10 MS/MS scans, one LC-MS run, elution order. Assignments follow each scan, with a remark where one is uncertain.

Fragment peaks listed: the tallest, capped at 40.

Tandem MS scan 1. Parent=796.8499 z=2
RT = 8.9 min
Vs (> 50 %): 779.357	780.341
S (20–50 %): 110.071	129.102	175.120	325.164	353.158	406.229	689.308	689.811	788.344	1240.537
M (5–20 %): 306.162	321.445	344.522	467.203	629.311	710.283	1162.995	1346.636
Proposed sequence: GSAHNDQFNTDGTTK
Posterior probability: 90%
Peak identities: y(4) 406.23; y(11) 1240.54; y(12) 2+ 689.31; b(4) 353.16; b(5) 467.20; b(7) 710.28; y(1)-H2O 129.10; a(4) 325.16; parent-NH3 2+ 788.34; imm H 110.07; y(12) 2+ isotope 689.81

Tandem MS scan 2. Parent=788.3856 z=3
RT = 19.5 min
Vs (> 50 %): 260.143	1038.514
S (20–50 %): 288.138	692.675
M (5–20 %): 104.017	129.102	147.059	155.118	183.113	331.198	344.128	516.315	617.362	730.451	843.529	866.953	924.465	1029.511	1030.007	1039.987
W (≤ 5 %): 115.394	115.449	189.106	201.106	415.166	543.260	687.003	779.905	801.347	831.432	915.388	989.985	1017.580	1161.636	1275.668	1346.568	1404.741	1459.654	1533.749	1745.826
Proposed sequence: C[+71.0371]IPMDAKEENGSC[+71.0371]IITGKPSK
Posterior probability: 90%
Peak identities: y(3) 331.20; y(5) 516.32; y(6) 617.36; y(7) 730.45; y(8) 843.53; y(9) 1017.58; y(11) 1161.64; y(12) 1275.67; y(14) 1533.75; y(15) 2+ 831.43; y(16) 2+ 866.95; y(17) 2+ 924.47; y(18) 2+ 989.99; y(19) 2+ 1038.51; y(19) 3+ 692.68; b(2) 288.14; b(12) 1346.57; y(1)-H2O 129.10; y(19)-H2O 2+ 1029.51; y(19)-NH3 2+ 1030.01; a(1) 147.06; a(2) 260.14; internal PMD 344.13; internal PMDA 415.17; internal PMDAK 543.26

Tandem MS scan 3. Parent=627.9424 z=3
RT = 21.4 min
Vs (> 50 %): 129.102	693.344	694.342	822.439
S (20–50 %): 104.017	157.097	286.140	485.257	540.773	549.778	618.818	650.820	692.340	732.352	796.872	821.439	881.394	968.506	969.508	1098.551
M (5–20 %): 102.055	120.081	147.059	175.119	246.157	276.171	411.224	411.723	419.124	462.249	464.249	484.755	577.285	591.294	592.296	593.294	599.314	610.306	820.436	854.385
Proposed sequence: C[+71.0371]DEYFWNAHRNEAR
Posterior probability: 90%
Peak identities: y(1) 175.12; y(2) 246.16; y(9) 2+ 577.29; y(10) 2+ 650.82; y(11) 2+ 732.35; y(12) 2+ 796.87; y(13) 2+ 854.39; b(3) 419.12; a(1) 147.06; imm E 102.06; imm F 120.08
Likely co-fragmented peptide: GVEFKTEVMGR [z=2] - b(2) 157.10; b(3) 286.14; y(4) 462.25; y(5) 591.29; y(6) 692.34; y(7) 820.44

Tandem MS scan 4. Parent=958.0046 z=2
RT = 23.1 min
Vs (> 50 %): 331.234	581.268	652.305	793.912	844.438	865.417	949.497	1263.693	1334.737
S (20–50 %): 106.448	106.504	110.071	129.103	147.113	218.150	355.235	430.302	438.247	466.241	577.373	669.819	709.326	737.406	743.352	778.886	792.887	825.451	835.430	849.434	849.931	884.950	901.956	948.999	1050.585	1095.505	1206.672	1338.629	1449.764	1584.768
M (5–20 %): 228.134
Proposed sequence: LNTHDAGGVTEKDFVLAK
Posterior probability: 99%
Peak identities: y(1) 147.11; y(2) 218.15; y(3) 331.23; y(4) 430.30; y(5) 577.37; y(9) 1050.59; y(11) 1206.67; y(12) 1263.69; y(13) 1334.74; y(14) 1449.76; y(15) 2+ 793.91; y(16) 2+ 844.44; b(2) 228.13; b(4) 466.24; b(5) 581.27; b(6) 652.31; b(7) 709.33; b(9) 865.42; b(11) 1095.51; b(13) 1338.63; b(13) 2+ 669.82; b(14) 2+ 743.35; b(15) 1584.77; b(15) 2+ 792.89; b(16) 2+ 849.43; b(17) 2+ 884.95; y(1)-H2O 129.10; y(16)-H2O 2+ 835.43; a(4) 438.25; parent-H2O 2+ 949.00; imm H 110.07; b(16) 2+ isotope 849.93

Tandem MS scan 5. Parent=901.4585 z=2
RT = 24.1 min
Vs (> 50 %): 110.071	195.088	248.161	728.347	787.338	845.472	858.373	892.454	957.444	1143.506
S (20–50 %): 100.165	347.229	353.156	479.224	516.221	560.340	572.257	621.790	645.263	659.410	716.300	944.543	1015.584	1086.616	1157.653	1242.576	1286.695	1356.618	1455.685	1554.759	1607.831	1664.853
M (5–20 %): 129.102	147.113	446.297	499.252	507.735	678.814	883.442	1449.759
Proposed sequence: HGGTYEAAAVGEVNVVTK
Posterior probability: 99%
Peak identities: y(1) 147.11; y(2) 248.16; y(3) 347.23; y(4) 446.30; y(5) 560.34; y(6) 659.41; y(8) 845.47; y(9) 944.54; y(10) 1015.58; y(11) 1086.62; y(12) 1157.65; y(13) 1286.70; y(14) 1449.76; y(16) 1607.83; y(17) 1664.85; b(2) 195.09; b(4) 353.16; b(5) 516.22; b(6) 645.26; b(7) 716.30; b(8) 787.34; b(9) 858.37; b(10) 957.44; b(10) 2+ 479.22; b(11) 2+ 507.74; b(12) 1143.51; b(12) 2+ 572.26; b(13) 1242.58; b(13) 2+ 621.79; b(14) 1356.62; b(14) 2+ 678.81; b(15) 1455.69; b(15) 2+ 728.35; b(16) 1554.76; y(1)-H2O 129.10; parent-H2O 2+ 892.45; imm H 110.07

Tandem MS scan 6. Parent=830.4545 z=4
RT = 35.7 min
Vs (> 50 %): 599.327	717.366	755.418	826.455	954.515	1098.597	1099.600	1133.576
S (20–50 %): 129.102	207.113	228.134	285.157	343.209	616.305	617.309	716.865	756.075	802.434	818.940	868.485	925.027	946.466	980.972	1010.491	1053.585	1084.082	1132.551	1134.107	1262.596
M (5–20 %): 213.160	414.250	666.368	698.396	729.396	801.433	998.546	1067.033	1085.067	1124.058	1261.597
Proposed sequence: GALDKIKLEPSQVQEVLM(ox)GNVVQAGVGQAPAR
Posterior probability: 90%
Peak identities: y(3) 343.21; y(4) 414.25; y(6) 599.33; y(7) 698.40; y(8) 755.42; y(9) 826.46; y(10) 954.52; y(11) 1053.59; b(16) 2+ 868.49; b(17) 2+ 925.03; b(18) 2+ 998.55; b(20) 2+ 1084.08; b(21) 3+ 756.08; internal VL 213.16; internal QV 228.13; internal VGQ 285.16

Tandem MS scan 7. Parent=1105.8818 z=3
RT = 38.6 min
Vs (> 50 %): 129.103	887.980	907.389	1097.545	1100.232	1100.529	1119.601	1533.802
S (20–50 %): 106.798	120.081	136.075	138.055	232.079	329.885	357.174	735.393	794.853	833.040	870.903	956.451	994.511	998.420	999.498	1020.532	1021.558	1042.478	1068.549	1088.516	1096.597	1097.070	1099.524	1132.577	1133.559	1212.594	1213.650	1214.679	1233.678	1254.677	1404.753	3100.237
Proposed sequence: GYDC[+71.0371]GLQVKNYNDIKEGDIVEAFQEVAVK
Posterior probability: 90%
Peak identities: y(9) 1020.53; y(10) 1119.60; y(13) 1404.75; y(14) 1533.80; y(16) 2+ 887.98; y(22) 2+ 1254.68; b(8) 907.39; b(16) 2+ 956.45; b(18) 2+ 1042.48; y(1)-H2O 129.10; y(11)-H2O 1214.68; y(20)-NH3 2+ 1132.58; imm F 120.08; imm Y 136.08

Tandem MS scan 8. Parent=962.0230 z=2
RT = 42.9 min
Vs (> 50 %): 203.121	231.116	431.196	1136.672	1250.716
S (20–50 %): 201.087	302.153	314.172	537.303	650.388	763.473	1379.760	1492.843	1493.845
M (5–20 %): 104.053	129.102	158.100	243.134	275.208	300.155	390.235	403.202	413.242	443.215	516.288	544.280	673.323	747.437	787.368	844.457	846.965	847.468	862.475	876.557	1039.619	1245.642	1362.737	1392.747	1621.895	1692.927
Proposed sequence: MVAELENPYILLFDKK
Posterior probability: 99%
Peak identities: y(2) 275.21; y(3) 390.24; y(4) 537.30; y(5) 650.39; y(6) 763.47; y(7) 876.56; y(8) 1039.62; y(9) 1136.67; y(10) 1250.72; y(11) 1379.76; y(12) 1492.84; y(13) 1621.90; y(14) 1692.93; y(14) 2+ 846.97; b(2) 231.12; b(3) 302.15; b(4) 431.20; b(5) 544.28; b(6) 673.32; b(7) 787.37; y(1)-H2O 129.10; y(11)-NH3 1362.74; a(2) 203.12; a(4) 403.20; a(5) 516.29; internal AE 201.09; internal EL 243.13; internal VAE 300.16; internal AEL 314.17; internal VAEL 413.24; internal AELE 443.22; imm M 104.05; y(14) 2+ isotope 847.47; y(12) isotope 1493.85

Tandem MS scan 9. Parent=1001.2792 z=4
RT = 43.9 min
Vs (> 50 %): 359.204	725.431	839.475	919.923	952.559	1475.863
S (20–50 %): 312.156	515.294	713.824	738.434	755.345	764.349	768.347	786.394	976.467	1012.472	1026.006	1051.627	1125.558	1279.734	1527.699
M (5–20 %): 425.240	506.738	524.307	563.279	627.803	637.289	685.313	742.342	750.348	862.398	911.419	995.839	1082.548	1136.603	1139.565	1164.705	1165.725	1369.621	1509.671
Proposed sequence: NAANNLTHVQLELGGKAPFIVFKDADIDAAVDAALHSR
Posterior probability: 60%
Peak identities: y(11) 1125.56; y(11) 2+ 563.28

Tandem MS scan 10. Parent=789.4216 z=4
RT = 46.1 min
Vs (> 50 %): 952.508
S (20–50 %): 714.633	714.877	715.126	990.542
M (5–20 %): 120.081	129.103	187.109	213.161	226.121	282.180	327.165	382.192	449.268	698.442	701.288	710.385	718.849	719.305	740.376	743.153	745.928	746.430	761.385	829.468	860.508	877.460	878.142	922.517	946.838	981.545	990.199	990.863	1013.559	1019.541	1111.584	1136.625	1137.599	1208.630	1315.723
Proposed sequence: VSIPQTIGHEMSGVIDVVGKNVTNFKAGEK
Posterior probability: 60%
Peak identities: y(14) 2+ 745.93; y(19) 2+ 981.55; y(21) 2+ 1111.58; y(23) 2+ 1208.63; y(25) 3+ 877.46; y(27) 3+ 952.51; y(27) 4+ 714.63; y(28) 3+ 990.20; b(2) 187.11; y(1)-H2O 129.10; b(3)-H2O 282.18; imm F 120.08; y(14) 2+ isotope 746.43; y(28) 3+ isotope 990.54

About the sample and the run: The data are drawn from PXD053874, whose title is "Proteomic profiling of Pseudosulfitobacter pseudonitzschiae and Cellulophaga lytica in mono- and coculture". Organisms in this study: Cellulophaga lytica and Pseudosulfitobacter pseudonitzschiae. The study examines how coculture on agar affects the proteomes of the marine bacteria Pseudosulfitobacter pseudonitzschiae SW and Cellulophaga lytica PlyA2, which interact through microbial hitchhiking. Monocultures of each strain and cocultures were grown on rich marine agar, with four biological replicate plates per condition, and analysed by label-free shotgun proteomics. The sample: material: cells from agar colonies; medium: RMAR agar (1.2% agar). Proteolytic enzyme: trypsin. Setup: Orbitrap Exploris 480, HCD.